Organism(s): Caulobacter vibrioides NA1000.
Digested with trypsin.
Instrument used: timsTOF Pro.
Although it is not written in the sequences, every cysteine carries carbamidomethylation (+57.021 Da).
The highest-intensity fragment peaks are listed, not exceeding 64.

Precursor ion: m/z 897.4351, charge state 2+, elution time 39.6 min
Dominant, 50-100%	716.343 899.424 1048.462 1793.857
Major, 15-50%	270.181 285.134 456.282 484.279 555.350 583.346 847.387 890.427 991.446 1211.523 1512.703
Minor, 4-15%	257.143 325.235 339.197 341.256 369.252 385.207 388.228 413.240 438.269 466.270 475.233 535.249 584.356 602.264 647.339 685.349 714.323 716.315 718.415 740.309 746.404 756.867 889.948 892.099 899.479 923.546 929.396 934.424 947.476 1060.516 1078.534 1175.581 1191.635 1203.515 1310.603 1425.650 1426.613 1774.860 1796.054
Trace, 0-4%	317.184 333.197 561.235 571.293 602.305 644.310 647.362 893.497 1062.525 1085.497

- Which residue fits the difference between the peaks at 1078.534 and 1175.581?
  The residue mass of proline (P) is 97.053, which matches the gap of 97.047.

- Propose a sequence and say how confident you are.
  VGLVDVYGGSMPSGWNR (99%)

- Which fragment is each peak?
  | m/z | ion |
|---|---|
| 270.181 | b_3 |
| 341.256 | a_4 |
| 369.252 | b_4 |
| 385.207 | internal GLVD |
| 456.282 | a_5 |
| 466.270 | b_5-H2O |
| 475.233 | y_3 |
| 484.279 | b_5 |
| 555.350 | a_6 |
| 583.346 | b_6 |
| 602.264 | y_5-NH3 |
| 716.343 | y_6 |
| 718.415 | a_7 |
| 746.404 | b_7 |
| 847.387 | y_7 |
| 934.424 | y_8 |
| 947.476 | b_10 |
| 991.446 | y_9 |
| 1048.462 | y_10 |
| 1060.516 | b_11-H2O |
| 1078.534 | b_11 |
| 1175.581 | b_12 |
| 1211.523 | y_11 |
| 1310.603 | y_12 |
| 1793.857 | p |

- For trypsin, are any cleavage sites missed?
  Missed sites: 0.